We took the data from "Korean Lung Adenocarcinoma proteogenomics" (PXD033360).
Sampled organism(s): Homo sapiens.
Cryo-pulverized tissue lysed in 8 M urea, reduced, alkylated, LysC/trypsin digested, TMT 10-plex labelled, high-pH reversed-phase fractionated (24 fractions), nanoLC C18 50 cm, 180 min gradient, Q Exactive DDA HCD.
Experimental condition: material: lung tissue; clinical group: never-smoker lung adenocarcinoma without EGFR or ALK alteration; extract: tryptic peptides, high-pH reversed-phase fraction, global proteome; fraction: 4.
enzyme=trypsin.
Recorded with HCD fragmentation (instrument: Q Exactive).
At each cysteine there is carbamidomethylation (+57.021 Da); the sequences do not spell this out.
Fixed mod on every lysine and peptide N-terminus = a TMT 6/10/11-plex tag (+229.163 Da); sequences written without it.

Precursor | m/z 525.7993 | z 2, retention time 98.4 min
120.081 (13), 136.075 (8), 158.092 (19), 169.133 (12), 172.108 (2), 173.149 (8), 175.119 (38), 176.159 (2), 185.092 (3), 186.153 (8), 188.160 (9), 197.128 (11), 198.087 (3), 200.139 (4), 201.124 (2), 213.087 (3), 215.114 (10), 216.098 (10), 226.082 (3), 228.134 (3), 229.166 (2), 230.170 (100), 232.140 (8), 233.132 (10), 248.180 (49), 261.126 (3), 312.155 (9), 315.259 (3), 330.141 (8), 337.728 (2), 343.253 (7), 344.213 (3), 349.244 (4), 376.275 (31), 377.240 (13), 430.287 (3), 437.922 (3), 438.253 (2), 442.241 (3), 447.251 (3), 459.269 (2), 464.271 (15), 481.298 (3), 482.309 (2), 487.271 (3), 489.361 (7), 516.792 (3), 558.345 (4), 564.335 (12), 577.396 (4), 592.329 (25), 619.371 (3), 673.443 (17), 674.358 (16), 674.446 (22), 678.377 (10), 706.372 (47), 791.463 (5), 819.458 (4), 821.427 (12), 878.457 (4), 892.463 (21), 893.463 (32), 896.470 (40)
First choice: FSQNIGR
Estimated probability: 99%
Chemical formula: C43[13C]4H76N13[15N]O13; Precursor error: +1.9 ppm; Matched intensity: 47%; Bonds covered: 6 of 6; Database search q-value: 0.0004; Protein: MRG/MORF4L-binding protein (MRGBP, Q9NV56); Residues: 64-70; Order not fixed by the main ion series: none
Identified fragments: y1 175.119, y2 232.140, y4 459.269, y6 674.358, b1 377.240, b2 464.271, b3 592.329, b4 706.372, b5 819.458, y1-NH3 158.092, y2-NH3 215.114, y4-NH3 442.241, a1 349.244, a3 564.335, a4 678.377, a5 791.463, parent-H2O^2 516.792, int SQN 330.141, imm(F) 120.081, intact tag 230.170